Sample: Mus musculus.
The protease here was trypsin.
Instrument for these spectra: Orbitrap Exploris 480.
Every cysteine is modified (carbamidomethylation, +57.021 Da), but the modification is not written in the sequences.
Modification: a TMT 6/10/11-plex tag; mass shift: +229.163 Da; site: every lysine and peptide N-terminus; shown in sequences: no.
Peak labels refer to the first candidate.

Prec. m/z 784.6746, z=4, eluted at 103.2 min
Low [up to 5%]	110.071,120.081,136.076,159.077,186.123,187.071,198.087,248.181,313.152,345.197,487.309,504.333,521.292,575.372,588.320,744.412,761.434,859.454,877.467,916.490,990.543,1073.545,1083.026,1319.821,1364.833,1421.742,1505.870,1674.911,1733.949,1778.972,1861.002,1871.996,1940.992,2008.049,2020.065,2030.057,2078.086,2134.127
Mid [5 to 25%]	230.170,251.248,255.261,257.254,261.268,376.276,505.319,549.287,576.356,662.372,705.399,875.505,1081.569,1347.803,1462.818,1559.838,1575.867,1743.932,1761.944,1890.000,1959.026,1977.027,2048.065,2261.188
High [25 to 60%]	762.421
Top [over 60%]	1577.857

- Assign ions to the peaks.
  376.276 → y1
505.319 → y2
576.356 → y3
705.399 → y4
762.421 → y5
875.505 → y6
345.197 → b1
549.287 → b3
662.372 → b4
877.467 → b6
990.543 → b7
1347.803 → b8
1577.857 → b10
1674.911 → b11
1761.944 → b12
1890.000 → b13
1977.027 → b14
2048.065 → b15
1081.569 → b16(2+)
2261.188 → b17
487.309 → y2-18
744.412 → y5-18
859.454 → b6-18
1559.838 → b10-18
1743.932 → b12-18
1871.996 → b13-18
1959.026 → b14-18
2030.057 → b15-18
521.292 → a3
1733.949 → a12
2020.065 → a15
159.077 → SA internal
187.071 → GE internal
313.152 → PSQ internal
588.320 → KDD internal
120.081 → immonium F
230.170 → intact tag

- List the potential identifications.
  N[+0.9840]GFIQSLKDDPSQSANVLGEAQ[+0.9840]K (prob. 99%)

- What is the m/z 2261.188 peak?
  Identity of m/z 2261.188: b17 - the first 17 residues (NGFIQSLKDDPSQSANV), charge 1+.

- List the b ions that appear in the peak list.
  b1, b3, b4, b6, b7, b8, b10, b11, b12, b13, b14, b15, b16 and b17.